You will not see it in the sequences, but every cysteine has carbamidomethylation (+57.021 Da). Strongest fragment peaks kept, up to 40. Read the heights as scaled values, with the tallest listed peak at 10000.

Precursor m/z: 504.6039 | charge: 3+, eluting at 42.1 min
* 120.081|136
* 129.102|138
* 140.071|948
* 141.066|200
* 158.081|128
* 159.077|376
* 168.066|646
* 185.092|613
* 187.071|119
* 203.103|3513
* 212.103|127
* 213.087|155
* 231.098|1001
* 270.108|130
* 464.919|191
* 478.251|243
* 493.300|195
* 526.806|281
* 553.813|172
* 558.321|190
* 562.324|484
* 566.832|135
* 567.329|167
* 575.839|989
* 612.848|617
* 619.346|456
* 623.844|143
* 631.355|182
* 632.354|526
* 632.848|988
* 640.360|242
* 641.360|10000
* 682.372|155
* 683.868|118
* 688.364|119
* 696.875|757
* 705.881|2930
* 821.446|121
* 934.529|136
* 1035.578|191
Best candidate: TEGTATIRTRKFM (prob. 99%)
PTMs: none; Calculated mass: 1510.7926 Da; Backbone bonds with an ion: 6 of 12; Source protein: 40S ribosomal protein S24 (LOC113494829, A0A7E5VLP1); Location: 2-14; Protein's organism: Trichoplusia ni; Observed mass: 1510.790 Da; Residues whose order the peaks leave open: T6-R8, T9-M13
Interpreted peaks:
y5+: 682.372
y8++: 526.806
y9++: 562.324
y10++: 612.848
y11++: 641.360
y12++: 705.881
b2+: 231.098
y6-NH3+: 821.446
y7-NH3+: 934.529
y8-NH3+: 1035.578
y9-NH3++: 553.813
y11-H2O++: 632.354
y11-NH3++: 632.848
y12-H2O++: 696.875
b2-H2O+: 213.087
b3-H2O+: 270.108
a2+: 203.103
internal-GT-H2O: 141.066
internal-GT: 159.077
internal-EG: 187.071
immonium F: 120.081

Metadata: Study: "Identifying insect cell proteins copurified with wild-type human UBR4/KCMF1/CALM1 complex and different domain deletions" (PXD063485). Species of origin: Trichoplusia ni. Recorded for this sample: strain: High Five cells; material: purified recombinant human UBR4/KCMF1/CALM1 complex with copurified insect proteins; extract: HisTrap affinity and size-exclusion purification. The sample was digested using Asp-N. Measured on Orbitrap Exploris 480 (HCD).